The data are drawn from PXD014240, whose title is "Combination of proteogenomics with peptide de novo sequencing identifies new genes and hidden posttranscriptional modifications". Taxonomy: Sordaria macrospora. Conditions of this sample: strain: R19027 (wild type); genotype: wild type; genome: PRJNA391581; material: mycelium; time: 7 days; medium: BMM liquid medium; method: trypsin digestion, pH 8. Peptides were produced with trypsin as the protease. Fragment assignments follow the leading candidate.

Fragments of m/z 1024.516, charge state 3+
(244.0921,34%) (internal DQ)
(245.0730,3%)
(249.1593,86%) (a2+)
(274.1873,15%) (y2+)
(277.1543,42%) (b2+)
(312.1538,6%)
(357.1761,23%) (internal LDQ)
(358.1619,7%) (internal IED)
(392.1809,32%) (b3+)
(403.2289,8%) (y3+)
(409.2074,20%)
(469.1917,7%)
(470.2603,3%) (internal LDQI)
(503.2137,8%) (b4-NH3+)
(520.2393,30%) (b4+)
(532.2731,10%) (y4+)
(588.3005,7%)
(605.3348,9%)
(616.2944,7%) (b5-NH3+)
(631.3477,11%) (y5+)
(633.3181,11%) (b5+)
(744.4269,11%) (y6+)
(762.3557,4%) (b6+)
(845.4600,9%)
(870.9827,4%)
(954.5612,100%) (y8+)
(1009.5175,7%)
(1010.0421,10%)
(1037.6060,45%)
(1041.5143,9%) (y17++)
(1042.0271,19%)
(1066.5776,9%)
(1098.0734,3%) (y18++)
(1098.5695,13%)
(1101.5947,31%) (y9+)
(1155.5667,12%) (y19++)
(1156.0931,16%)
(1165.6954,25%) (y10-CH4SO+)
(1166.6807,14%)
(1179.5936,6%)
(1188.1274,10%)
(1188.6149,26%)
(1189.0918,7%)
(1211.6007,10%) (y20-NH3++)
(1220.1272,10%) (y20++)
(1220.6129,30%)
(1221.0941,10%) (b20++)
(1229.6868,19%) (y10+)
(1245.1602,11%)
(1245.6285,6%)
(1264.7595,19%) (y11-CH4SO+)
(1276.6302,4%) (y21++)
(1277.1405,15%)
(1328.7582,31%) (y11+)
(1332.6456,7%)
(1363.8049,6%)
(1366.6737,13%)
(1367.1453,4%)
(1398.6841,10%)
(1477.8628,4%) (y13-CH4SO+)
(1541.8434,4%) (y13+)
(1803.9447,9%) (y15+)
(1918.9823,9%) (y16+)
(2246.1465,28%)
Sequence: YLDQIEDLYDDFNVVKM(+15.99)PLLVEEVR
Confidence: 99%
Runners-up: none in contention
Elemental formula: C139H215N31O45S; Calculated monoisotopic mass: 3070.5209 Da; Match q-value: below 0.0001; Residues whose order the peaks leave open: Y1-L2, D11-F12, N13-V14, P18-L19, V24-R25